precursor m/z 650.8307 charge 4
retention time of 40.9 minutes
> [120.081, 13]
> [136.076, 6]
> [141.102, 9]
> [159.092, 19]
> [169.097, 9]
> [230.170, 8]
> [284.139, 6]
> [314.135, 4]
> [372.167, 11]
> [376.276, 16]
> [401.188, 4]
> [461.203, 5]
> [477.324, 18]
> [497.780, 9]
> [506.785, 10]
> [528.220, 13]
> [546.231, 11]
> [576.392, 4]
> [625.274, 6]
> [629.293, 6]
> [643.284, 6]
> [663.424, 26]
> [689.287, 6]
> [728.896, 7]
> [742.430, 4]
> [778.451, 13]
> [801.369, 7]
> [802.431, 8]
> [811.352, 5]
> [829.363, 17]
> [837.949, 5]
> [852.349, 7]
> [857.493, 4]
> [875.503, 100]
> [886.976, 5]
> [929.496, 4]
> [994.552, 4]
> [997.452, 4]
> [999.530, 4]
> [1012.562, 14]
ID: YAHSSPWPAFTETIHPDSVTK[TMT6plex]
Conf.: high
Modified residues: a TMT 6/10/11-plex tag on K21
Chemical formula: C117[13C]4H175N28[15N]O35
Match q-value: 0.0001
Protein's organism: Mus musculus
Precursor neutral mass: 2599.294 Da
Stretches of unproven order: Y1-H3, T11-I14
Peak annotations: 120.081 imm(F), 136.076 imm(Y), 141.102 PA-CO internal, 159.092 imm(W), 169.097 PA internal, 230.170 tag ion, 284.139 PW internal, 372.167 b3, 376.276 y1, 477.324 y2, 497.780 y7-H2O++, 506.785 y7++, 528.220 b5-H2O, 546.231 b5, 576.392 y3, 625.274 b6-H2O, 643.284 b6, 663.424 y4, 728.896 y11++, 778.451 y5, 801.369 a7, 802.431 y12++, 811.352 b7-H2O, 829.363 b7, 837.949 y13++, 857.493 y6-H2O, 875.503 y6, 994.552 y7-H2O, 997.452 b9, 1012.562 y7

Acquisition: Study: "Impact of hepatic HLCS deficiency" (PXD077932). Source organism: Mus musculus. Recorded for this sample: run type: fraction series; material: liver; genotype: Hlcs floxed; time: 24 h fasted; tmt mix: eGFP-injected control and iCre-injected Hlcs liver knockout; fraction: 1. Proteolysis: trypsin. Fragmentation by HCD; spectra measured on Orbitrap Fusion Lumos.